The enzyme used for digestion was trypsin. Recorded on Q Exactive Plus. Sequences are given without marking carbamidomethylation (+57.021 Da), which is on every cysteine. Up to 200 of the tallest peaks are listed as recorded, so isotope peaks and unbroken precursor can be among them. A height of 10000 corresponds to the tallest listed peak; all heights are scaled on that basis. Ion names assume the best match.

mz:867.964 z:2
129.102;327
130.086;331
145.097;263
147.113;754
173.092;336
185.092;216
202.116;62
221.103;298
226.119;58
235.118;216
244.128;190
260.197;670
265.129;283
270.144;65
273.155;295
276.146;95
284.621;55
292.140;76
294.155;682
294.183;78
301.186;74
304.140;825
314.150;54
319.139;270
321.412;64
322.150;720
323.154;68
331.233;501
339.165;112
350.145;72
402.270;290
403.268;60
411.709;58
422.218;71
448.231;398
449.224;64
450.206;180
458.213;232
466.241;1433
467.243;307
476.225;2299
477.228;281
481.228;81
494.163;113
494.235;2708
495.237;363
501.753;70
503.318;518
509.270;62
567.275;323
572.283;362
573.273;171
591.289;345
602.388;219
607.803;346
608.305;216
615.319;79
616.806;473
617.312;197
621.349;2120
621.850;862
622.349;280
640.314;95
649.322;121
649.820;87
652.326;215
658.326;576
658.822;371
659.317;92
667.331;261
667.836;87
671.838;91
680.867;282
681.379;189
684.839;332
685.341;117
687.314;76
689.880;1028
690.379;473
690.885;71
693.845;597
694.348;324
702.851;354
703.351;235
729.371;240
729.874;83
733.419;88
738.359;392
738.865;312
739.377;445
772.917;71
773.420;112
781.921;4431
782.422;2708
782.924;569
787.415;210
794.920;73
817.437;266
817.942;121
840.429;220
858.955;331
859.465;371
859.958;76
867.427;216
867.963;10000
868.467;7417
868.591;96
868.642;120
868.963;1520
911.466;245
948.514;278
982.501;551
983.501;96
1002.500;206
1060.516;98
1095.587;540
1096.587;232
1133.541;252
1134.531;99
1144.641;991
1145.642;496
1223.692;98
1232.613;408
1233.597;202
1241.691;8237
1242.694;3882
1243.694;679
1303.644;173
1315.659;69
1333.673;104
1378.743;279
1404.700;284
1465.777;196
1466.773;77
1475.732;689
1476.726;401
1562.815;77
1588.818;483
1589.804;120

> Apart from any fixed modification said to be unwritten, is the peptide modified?
No.

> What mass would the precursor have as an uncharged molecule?
Mass (neutral) 1733.913 Da, computed as (m/z − 1.00728) × 2.

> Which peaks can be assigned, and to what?
y_1 147.11, y_2 260.20, y_3 331.23, y_4 402.27, y_5 503.32, y_6 602.39, y_7 733.42, y_9 948.51, y_11 1144.64, y_12 1241.69, y_12²⁺ 621.35, y_13 1378.74, y_13²⁺ 689.88, y_14 1465.78, y_15 1562.82, y_15²⁺ 781.92, y_16²⁺ 817.44, b_2 173.09, b_3 270.14, b_5 494.24, b_6 591.29, b_8 787.42, b_10 1002.50, b_10²⁺ 501.75, b_11 1133.54, b_11²⁺ 567.28, b_12 1232.61, b_12²⁺ 616.81, b_13 1333.67, b_13²⁺ 667.33, b_14 1404.70, b_14²⁺ 702.85, b_15 1475.73, b_15²⁺ 738.36, b_16 1588.82, b_16²⁺ 794.92, y_1-H2O 129.10, y_1-NH3 130.09, y_12-H2O 1223.69, y_13-H2O²⁺ 680.87, y_15-H2O²⁺ 772.92, b_4-H2O 339.17, b_5-H2O 476.23, b_6-H2O 573.27, b_12-H2O²⁺ 607.80, b_13-H2O 1315.66, b_13-H2O²⁺ 658.33, b_14-H2O²⁺ 693.85, b_15-H2O²⁺ 729.37, a_2 145.10, a_5 466.24, precursor-H2O²⁺ 858.96, precursor²⁺ 867.96, PS internal 185.09, TAA-H2O internal 226.12, HP internal 235.12, TAA internal 244.13, PPV internal 294.18, PSH-H2O internal 304.14, PSH internal 322.15, PPVSQ internal 509.27, PPVSQM internal 640.31, PSH internal iso1 323.15, a_5 iso1 467.24, b_5-H2O iso1 477.23, b_5 iso1 495.24, b_12-H2O²⁺ iso1 608.31, b_12²⁺ iso1 617.31, y_12²⁺ iso1 621.85, y_12²⁺ iso2 622.35, b_13-H2O²⁺ iso1 658.82, b_13-H2O²⁺ iso2 659.32, b_13²⁺ iso1 667.84, y_13²⁺ iso1 690.38, y_13²⁺ iso2 690.89, b_14-H2O²⁺ iso1 694.35, b_14²⁺ iso1 703.35, b_15-H2O²⁺ iso1 729.87, b_15²⁺ iso1 738.87, y_15-H2O²⁺ iso1 773.42, y_15²⁺ iso1 782.42, y_15²⁺ iso2 782.92, y_16²⁺ iso1 817.94, precursor²⁺ iso1 868.47, precursor²⁺ iso2 868.96, y_11 iso1 1145.64, y_12 iso1 1242.69, y_12 iso2 1243.69, y_14 iso1 1466.77, b_15 iso1 1476.73

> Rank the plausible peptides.
* TAPSHPPVSQMVTAAIK | near certain

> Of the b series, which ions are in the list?
b2, b3, b5, b6, b8, b10, b11, b12, b13, b14, b15 and b16.

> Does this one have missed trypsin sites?
No missed sites.

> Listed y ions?
y1, y2, y3, y4, y5, y6, y7, y9, y11, y12, y13, y14, y15 and y16.